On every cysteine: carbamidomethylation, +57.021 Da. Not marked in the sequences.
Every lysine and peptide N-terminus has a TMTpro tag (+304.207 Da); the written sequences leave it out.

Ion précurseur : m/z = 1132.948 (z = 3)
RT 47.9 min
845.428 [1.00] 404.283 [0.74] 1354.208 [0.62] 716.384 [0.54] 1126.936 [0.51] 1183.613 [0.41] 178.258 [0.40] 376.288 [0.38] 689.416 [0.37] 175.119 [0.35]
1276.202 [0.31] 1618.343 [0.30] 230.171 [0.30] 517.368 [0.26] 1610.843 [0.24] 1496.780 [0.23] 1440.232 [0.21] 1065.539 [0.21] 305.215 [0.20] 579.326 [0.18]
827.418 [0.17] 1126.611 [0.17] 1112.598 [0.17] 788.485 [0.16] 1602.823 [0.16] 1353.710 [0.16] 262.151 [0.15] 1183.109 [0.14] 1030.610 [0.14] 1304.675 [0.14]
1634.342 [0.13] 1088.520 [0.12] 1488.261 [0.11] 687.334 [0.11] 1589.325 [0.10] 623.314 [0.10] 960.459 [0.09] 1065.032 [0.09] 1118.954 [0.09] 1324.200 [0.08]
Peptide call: VLGDVIEVHGKHEERQDEHGFISR isolated at M+2
Certainty: high
PTMs: only the fixed ones; Share of listed intensity explained: 70%; Bonds covered: 13 of 23; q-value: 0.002; Source protein: Alpha-crystallin B chain (Cryab, P23927); Residues: 93-116; Protein's organism: Mus musculus; Precursor neutral mass: 3395.822 Da (M+2 peak); Residues whose order the peaks leave open: G3-D4, I6-E7, V8-E13, E14-R15, G20-I22
Labelled peaks:
845.428 [1.00](y7) 404.283 [0.74](b1) 1354.208 [0.62](y20(2+) 13C) 716.384 [0.54](y6) 1126.936 [0.51](precursor-17(3+) 13C) 1183.613 [0.41](y17(2+) 13C) 178.258 [0.40](?) 376.288 [0.38](a1) 689.416 [0.37](b4) 175.119 [0.35](y1)
1276.202 [0.31](?) 1618.343 [0.30](?) 230.171 [0.30](?) 517.368 [0.26](b2) 1610.843 [0.24](b23(2+)) 1496.780 [0.23](?) 1440.232 [0.21](?) 1065.539 [0.21](?) 305.215 [0.20](tag ion) 579.326 [0.18](y5)
827.418 [0.17](y7-18) 1126.611 [0.17](precursor-17(3+)) 1112.598 [0.17](?) 788.485 [0.16](b5) 1602.823 [0.16](?) 1353.710 [0.16](y20(2+)) 262.151 [0.15](y2) 1183.109 [0.14](y17(2+)) 1030.610 [0.14](b7) 1304.675 [0.14](?)
1634.342 [0.13](?) 1088.520 [0.12](y9) 1488.261 [0.11](?) 687.334 [0.11](y11(2+)) 1589.325 [0.10](?) 623.314 [0.10](?) 960.459 [0.09](y8) 1065.032 [0.09](?) 1118.954 [0.09](?) 1324.200 [0.08](?)

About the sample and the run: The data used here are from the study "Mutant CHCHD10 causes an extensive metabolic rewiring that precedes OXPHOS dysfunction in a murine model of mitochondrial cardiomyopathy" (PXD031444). Origin (species): Mus musculus. The proteins underwent trypsin digestion. Run on Orbitrap Fusion Lumos, fragmented with HCD.